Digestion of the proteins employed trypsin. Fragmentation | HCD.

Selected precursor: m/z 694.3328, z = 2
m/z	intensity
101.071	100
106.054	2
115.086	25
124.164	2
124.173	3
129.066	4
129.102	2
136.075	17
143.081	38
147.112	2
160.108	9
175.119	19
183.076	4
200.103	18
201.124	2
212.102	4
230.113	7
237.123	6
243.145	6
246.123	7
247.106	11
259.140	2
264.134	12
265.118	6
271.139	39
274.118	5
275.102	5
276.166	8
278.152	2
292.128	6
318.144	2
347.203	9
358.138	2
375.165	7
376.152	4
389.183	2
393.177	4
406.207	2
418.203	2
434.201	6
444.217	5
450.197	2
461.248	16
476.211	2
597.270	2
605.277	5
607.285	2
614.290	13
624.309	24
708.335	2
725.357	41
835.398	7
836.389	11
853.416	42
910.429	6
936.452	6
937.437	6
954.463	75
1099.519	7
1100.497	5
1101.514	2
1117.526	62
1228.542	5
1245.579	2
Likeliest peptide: AAQYTQTYNATR
Match confidence: 99%
PTMs: none; Chemical formula: C59H90N18O21; Error: -1.3 ppm; Share of listed intensity explained: 89%; Measured neutral mass: 1386.651 Da; Termini: one end was not made by the enzyme; Residues the ladder does not order: none
Interpreted peaks: 101.071 = imm Q; 115.086 = a2; 136.075 = imm Y; 143.081 = b2; 175.119 = y1; 200.103 = internal-AQ; 212.102 = internal-TQ-H2O; 230.113 = internal-TQ; 237.123 = internal-YT-CO; 243.145 = a3; 247.106 = internal-YT-H2O; 259.140 = y2-NH3; 264.134 = internal-QY-CO; 265.118 = internal-YT; 271.139 = b3; 276.166 = y2; 292.128 = internal-QY; 347.203 = y3; 375.165 = internal-QYT-H2O; 393.177 = internal-QYT; 406.207 = a4; 418.203 = y7-H2O²⁺; 434.201 = b4; 444.217 = y4-NH3; 450.197 = internal-TYNA; 461.248 = y4; 607.285 = y5-NH3; 614.290 = y10-H2O²⁺; 624.309 = y5; 708.335 = y6-NH3; 725.357 = y6; 835.398 = y7-H2O; 836.389 = y7-NH3; 853.416 = y7; 936.452 = y8-H2O; 937.437 = y8-NH3; 954.463 = y8; 1099.519 = y9-H2O; 1100.497 = y9-NH3; 1117.526 = y9; 1245.579 = y10